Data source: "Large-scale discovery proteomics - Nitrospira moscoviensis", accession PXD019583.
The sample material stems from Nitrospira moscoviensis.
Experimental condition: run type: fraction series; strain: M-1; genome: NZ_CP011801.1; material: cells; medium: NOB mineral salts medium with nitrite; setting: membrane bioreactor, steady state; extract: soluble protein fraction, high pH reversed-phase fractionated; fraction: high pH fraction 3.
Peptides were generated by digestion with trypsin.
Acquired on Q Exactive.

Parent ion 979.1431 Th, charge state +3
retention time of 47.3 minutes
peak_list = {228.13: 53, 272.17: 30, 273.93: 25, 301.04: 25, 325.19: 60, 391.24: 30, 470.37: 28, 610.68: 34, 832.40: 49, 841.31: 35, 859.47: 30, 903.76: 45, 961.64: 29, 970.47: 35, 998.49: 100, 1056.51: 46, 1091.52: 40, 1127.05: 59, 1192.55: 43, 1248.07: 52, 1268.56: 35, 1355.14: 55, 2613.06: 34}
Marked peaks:
* 859.47 = y8
* 998.49 = y19^2+
* 1091.52 = y21^2+
* 1127.05 = y22^2+
* 1192.55 = y23^2+
* 228.13 = b2
* 325.19 = b3
* 1248.07 = y24-NH3^2+
Candidates, best first:
- VQPVQMAADGGAPEKDNRPDDIVAGQTR (prob. 90%)
Modifications: none; Chemical formula: C121H199N39O44S; Share of listed intensity explained: 45%; Bond coverage: 7 of 27; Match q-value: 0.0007; Protein: Putative Type IV pili biogenesis protein PilQ (NITMOv2_1246, A0A0K2G9X9); Neutral mass: 2934.407 Da; Stretches of unproven order: V1-Q2, V4-Q5, A8-D9, G10-D20, D21-R28